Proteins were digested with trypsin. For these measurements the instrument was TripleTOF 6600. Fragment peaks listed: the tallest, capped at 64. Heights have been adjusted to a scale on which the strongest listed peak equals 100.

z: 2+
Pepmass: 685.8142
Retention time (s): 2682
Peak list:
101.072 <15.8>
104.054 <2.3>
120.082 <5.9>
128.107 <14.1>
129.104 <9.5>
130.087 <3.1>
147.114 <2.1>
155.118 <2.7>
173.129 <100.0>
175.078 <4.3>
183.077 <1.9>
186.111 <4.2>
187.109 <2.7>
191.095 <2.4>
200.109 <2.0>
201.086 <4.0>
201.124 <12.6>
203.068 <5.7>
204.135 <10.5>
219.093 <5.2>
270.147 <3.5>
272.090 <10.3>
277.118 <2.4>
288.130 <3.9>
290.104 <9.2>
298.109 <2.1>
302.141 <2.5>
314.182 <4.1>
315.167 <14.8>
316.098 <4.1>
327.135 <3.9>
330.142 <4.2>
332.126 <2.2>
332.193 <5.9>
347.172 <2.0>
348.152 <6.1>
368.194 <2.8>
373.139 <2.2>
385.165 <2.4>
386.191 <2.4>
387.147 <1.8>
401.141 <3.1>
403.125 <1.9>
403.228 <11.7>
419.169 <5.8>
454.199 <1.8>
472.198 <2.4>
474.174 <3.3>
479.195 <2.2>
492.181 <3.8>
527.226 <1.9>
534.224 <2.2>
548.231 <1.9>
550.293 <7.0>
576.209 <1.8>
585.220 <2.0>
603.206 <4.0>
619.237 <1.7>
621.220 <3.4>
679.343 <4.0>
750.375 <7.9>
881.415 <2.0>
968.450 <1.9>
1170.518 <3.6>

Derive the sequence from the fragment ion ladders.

A neutral mass of 1369.614 Da follows from the precursor at m/z 685.8142 with charge 2+.

Starting from water plus a proton (19.018), the y series reads from the C-terminus:
y1 147.114: +128.096 = K
y2 204.135: +57.021 = G
y3 332.193: +128.058 = Q
y4 403.228: +71.035 = A
y5 550.293: +147.065 = F
y6 679.343: +129.050 = E
y7 750.375: +71.032 = A
y8 881.415: +131.040 = M
y9 968.450: +87.035 = S
y11 1170.518: +202.068 = a mass that would fit A + M, or C + V, or D + S
How far from the last y ion to MH+? 200.10 = a mass that would fit L/I + S, or T + V

The steps fix (200.10 Da)(202.068 Da)SMAEFAQGK, where a mass stands for residues that they leave open.

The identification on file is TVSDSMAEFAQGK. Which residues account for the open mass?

200.10: TV, 200.116 by calculation
202.068: SD, 202.059 by calculation
Peptide mass: 1369.618 Da (calculated).

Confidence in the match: 99%
Peak annotations:
173.129 a2
101.072 Q immonium
315.167 y3-NH3
201.124 b2
403.228 y4
204.135 y2
129.104 y1-H2O
750.375 y7
550.293 y5
332.193 y3
120.082 F immonium
203.068 internal-SD
314.182 y3-H2O
201.086 internal-AE
679.343 y6
1170.518 y11
270.147 b3-H2O
130.087 y1-NH3
187.109 y2-NH3
472.198 b5-H2O
277.118 internal-EF
385.165 b4-H2O
104.054 M immonium
332.126 internal-MAE
479.195 internal-MAEF
147.114 y1
881.415 y8
347.172 internal-FAQ
183.077 internal-AE-H2O
968.450 y9